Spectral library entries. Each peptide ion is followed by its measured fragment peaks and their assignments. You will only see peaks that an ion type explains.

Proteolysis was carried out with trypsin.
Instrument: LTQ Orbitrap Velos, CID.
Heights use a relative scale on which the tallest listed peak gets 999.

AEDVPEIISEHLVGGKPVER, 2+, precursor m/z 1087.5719
453.2701:30 <int(PEII)>
500.2815:345 <y4>
628.3749:49 <y5>
685.3971:106 <y6>
710.8976:18 <y13++>
742.4190:614 <y7>
754.3580:53 <b7>
767.4386:78 <y14++>
841.4868:283 <y8>
867.4428:61 <b8>
871.4830:48 <y16-H2O++>
871.9822:58 <y16-H2O++ M+1>
880.4872:999 <y16++>
921.0145:59 <y17-H2O++>
930.0212:886 <y17++>
954.5760:169 <y9>
979.0283:34 <y18-NH3++>
987.5352:177 <y18++>
1065.4994:23 <b10-H2O>
1289.6992:21 <y12-H2O>
1290.6853:18 <y12-NH3>
1307.7031:407 <y12>
1333.6616:180 <b12>
1420.7871:248 <y13>
1432.7261:368 <b13>
1489.7528:64 <b14>
1533.8680:61 <y14>
1546.7684:29 <b15>
1674.8624:222 <b16>
1759.9668:166 <y16>
Est. probability: 99%

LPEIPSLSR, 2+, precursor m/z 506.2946
175.1183:32 <y1>
183.1489:39 <a2>
211.1435:80 <b2>
215.1384:27 <int(EI-CO)>
227.1021:39 <int(PE)>
243.1330:33 <int(EI)>
262.1498:19 <y2>
280.1631:96 <y5++>
340.1861:200 <b3>
425.2751:151 <a4>
449.7524:999 <y8++>
453.2701:452 <b4>
559.3186:902 <y5>
672.4044:126 <y6>
801.4442:237 <y7>
898.4948:22 <y8>
Est. probability: 99%